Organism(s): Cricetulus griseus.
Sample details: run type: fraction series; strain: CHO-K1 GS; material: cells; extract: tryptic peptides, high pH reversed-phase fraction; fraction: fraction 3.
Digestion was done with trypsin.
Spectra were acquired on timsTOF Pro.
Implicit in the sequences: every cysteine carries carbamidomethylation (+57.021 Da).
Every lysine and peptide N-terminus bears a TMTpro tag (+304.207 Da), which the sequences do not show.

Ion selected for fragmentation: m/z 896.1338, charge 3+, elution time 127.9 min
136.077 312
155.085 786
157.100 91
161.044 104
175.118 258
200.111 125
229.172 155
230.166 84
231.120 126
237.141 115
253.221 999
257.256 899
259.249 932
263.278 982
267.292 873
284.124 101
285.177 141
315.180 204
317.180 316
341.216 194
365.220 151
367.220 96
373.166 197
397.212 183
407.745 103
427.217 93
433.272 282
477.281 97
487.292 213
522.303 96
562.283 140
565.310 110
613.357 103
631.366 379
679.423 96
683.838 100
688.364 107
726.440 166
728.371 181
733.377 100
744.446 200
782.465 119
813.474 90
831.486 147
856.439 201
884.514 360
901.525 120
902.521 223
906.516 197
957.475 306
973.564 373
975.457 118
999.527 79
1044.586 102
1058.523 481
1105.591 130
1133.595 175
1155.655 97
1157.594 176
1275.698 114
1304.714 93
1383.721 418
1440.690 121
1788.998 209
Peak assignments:
ion	m/z
y1	175.118
y5	565.310
y6	728.371
y7	856.439
y8	957.475
y9	1058.523
y10	1157.594
y13	1440.690
b1	433.272
b3	631.366
b4	744.446
b5	831.486
b6	902.521
b7	973.564
b8	1133.595
y12-NH3²⁺	683.838
b3-H2O	613.357
b4-H2O	726.440
b5-H2O	813.474
b6-H2O	884.514
b11-NH3	1383.721
a8	1105.591
GPE internal	284.124
PEVT internal	427.217
immonium Y	136.077
Best hit: QPTLSAACLGPEVTTQYGGLYR
Assignment confidence: confident, 99%
Other candidates: none close
Molecular formula: C112[13C]7H189N29[15N]2O37S; Theoretical neutral mass: 2685.3757 Da; Precursor error: +1.4 ppm; Intensity explained: 36%; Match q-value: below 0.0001; Protein: Acylamino-acid-releasing enzyme (Apeh, G3H8F2); Taxon: Cricetulus griseus; Neutral mass: 2685.380 Da